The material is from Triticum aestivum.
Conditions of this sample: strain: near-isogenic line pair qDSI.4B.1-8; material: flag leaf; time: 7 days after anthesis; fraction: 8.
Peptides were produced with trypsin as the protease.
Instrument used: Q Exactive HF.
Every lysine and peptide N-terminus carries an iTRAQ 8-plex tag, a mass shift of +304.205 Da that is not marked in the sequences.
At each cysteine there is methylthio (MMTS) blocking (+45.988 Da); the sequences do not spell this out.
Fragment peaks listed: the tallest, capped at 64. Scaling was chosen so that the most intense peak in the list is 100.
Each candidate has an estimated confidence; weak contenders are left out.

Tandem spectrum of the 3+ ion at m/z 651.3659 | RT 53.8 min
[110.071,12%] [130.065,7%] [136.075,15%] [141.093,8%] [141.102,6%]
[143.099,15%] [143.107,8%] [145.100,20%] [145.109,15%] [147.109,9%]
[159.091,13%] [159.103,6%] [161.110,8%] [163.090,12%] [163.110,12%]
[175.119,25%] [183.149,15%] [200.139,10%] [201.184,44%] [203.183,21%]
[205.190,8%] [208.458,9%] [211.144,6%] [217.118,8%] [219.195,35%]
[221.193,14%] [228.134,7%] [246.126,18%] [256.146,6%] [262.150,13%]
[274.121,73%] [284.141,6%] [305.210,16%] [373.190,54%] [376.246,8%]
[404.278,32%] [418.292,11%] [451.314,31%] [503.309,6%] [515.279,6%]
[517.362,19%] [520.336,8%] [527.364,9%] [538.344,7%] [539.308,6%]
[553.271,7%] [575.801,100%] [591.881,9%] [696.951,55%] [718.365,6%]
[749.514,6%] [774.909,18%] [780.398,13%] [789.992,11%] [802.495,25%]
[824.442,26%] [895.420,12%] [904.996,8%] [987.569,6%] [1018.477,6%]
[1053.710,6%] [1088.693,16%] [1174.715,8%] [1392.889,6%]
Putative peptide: VILGDVRDNLYNTR (99%)
Bond coverage: 7 of 13
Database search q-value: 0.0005
Fragment annotation: Imm-Y (136.075); y1 (175.119); tag ion (305.210); b1 (404.278); b2 (517.362); b7-H2O^2+ (520.336); y4 (553.271); y9^2+ (575.801); y12^2+ (718.365); y13^2+ (774.909); y6 (780.398); b5 (802.495); y7 (895.420)